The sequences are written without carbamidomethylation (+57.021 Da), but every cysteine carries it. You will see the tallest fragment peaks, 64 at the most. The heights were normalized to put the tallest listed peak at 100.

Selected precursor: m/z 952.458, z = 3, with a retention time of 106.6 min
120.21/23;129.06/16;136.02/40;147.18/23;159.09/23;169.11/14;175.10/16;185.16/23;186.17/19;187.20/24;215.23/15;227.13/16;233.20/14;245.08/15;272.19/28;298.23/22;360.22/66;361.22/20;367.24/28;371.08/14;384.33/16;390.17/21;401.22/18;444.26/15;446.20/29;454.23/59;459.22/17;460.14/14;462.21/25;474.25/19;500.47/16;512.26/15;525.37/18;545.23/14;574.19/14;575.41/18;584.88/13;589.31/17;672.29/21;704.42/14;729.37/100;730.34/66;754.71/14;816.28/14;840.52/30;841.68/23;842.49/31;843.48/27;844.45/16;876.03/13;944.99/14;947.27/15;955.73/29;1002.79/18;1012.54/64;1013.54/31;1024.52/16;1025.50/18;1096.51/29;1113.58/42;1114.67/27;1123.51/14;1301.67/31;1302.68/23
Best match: GKEFIEYDNPFDVGMTGLLGFASGYK (0.99)
Mods: none
Elemental formula: C132H191N29O40S
Calculated monoisotopic mass: 2854.3524 Da
Matched intensity: 43%
Bonds covered: 14 of 25
Precursor neutral mass: 2854.352 Da
Annotated peaks: 120.21 imm(F); 136.02 imm(Y); 147.18 y1; 169.11 b2-17; 367.24 y3; 444.26 b4-18; 454.23 y4; 462.21 b4; 525.37 y5; 575.41 b5; 672.29 y6; 704.42 b6; 729.37 y7; 842.49 y8; 1012.54 y10; 1013.54 y10 isotope; 1096.51 b9; 1113.58 y11; 1114.67 y11 isotope; 1301.67 y13; 1302.68 y13 isotope

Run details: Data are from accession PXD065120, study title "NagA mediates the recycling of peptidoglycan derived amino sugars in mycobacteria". The sample was obtained from Mycolicibacterium smegmatis. Sample conditions: material: whole cells; medium: Middlebrook 7H9; time: mid-exponential phase (OD600 0.8); genotype: wild type. The peptides result from digestion with trypsin. Mass spectrometer: Orbitrap Fusion. Low-resolution MS/MS; allow 0.5 m/z on fragment masses.